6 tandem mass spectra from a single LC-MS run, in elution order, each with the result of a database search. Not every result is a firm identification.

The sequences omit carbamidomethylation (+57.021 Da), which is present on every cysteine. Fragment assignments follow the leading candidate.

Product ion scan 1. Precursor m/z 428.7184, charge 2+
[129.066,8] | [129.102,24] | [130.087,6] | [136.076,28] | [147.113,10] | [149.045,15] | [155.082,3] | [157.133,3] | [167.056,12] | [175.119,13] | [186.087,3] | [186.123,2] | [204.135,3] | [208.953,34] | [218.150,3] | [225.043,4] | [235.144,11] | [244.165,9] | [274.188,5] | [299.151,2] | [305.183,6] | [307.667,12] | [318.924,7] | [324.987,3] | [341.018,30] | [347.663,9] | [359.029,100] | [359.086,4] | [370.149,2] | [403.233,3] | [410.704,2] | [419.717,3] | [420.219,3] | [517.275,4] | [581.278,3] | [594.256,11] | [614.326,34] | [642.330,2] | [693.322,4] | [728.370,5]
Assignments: 175.119 -> y1+ +R | 274.188 -> y2+ +V | 403.233 -> y3+ +E | 517.275 -> y4+ +N | 614.326 -> y5+ +P | 307.667 -> y5++ | 728.370 -> y6+ +N | 129.066 -> b2+ +GA | 299.151 -> y5-NH3++ | 419.717 -> prec-H2O++
Call: GANPNEVR
Estimated probability: 95%
Mass error: +2.8 ppm
Measured neutral mass: 855.422 Da

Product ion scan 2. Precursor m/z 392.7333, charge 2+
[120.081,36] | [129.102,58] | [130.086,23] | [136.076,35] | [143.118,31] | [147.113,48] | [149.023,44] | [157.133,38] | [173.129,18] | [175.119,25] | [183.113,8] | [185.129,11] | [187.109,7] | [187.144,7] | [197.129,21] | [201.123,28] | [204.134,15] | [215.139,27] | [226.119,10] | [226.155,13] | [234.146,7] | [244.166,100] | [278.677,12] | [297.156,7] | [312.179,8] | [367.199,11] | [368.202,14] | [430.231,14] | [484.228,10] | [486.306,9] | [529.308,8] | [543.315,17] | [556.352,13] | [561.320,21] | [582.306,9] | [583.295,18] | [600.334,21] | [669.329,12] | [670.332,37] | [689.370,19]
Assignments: no ion series assigned
Call: not identified
Measured neutral mass: 783.452 Da

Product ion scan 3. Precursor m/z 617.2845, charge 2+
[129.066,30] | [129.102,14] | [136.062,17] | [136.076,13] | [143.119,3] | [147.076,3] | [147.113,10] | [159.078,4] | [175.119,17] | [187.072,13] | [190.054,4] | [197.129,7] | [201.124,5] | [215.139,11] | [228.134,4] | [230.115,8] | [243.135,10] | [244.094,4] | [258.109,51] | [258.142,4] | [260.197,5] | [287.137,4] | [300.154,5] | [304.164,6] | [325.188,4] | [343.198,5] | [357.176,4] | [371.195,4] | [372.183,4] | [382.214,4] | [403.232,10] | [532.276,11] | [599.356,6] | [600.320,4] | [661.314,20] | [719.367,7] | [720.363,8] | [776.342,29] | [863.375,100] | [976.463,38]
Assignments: 175.119 -> y1+ +R | 863.375 -> y7+ | 976.463 -> y8+ +L | 129.066 -> b2+ +AG | 258.109 -> b3+ +E | 371.195 -> b4+ +L | 230.115 -> a3+ | 343.198 -> a4+ | 159.078 -> int. GE-CO | 187.072 -> int. GE | 197.129 -> int. LT-H2O | 215.139 -> int. LT | 243.135 -> int. EL | 300.154 -> int. GEL
Call: AGELTDEEVDR
Estimated probability: 55%
Alternative assignments: none of these, 45%
Measured neutral mass: 1232.554 Da

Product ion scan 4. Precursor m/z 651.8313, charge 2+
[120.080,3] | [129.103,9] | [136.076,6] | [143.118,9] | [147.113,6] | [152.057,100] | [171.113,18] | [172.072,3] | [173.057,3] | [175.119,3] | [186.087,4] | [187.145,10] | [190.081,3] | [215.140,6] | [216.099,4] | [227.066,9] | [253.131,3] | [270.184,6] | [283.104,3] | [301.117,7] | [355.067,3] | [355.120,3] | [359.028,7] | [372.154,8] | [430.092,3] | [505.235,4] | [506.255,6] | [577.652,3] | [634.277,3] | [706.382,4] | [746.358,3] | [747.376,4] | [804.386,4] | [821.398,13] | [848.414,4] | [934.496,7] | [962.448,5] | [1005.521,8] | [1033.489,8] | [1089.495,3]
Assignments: 147.113 -> y1+ +K | 505.235 -> y4+ +DQD | 746.358 -> y7+ +AAV | 962.448 -> y9+ +DT | 1033.489 -> y10+ +A | 171.113 -> b2+ +VA | 270.184 -> b3+ +V | 129.103 -> y1-H2O+ | 143.118 -> a2+
Call: VAVADTAAVDQDK
Estimated probability: 90%
Mass error: +1.3 ppm
Measured neutral mass: 1301.648 Da

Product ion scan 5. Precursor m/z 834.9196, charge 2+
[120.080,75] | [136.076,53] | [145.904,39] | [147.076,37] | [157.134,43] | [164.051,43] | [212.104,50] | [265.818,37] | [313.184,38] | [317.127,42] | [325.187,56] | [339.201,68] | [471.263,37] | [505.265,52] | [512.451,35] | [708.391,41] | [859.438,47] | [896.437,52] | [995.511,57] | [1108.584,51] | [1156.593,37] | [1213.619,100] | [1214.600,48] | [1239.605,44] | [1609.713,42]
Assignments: 505.265 -> y4+ | 896.437 -> y7+ +YDI | 995.511 -> y8+ +V | 1108.584 -> y9+ +L | 1239.605 -> y10+ +M | 317.127 -> b4+ | 136.076 -> immonium Y
Call: GAMGIMLVYDITQEK
Estimated probability: 90%
Mass error: -1.0 ppm
Measured neutral mass: 1667.825 Da

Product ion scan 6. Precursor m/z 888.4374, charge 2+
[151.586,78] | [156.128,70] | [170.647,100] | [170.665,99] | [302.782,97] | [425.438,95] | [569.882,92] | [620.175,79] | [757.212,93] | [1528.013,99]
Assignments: no ion series assigned
Call: no confident match
Measured neutral mass: 1774.860 Da

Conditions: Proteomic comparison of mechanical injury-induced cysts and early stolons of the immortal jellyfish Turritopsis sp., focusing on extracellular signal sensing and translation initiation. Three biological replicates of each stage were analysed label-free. Cysts and early stolons lysed, reduced/alkylated, proteolytically digested and cleaned up; label-free LC-MS/MS on an Orbitrap instrument; data processed in Proteome Discoverer. Conditions of this sample: organism: Turritopsis sp; material: cyst; treatment: mechanical injury. Proteins were subjected to digestion with trypsin. Note that the data were acquired on LTQ Orbitrap with HCD fragmentation.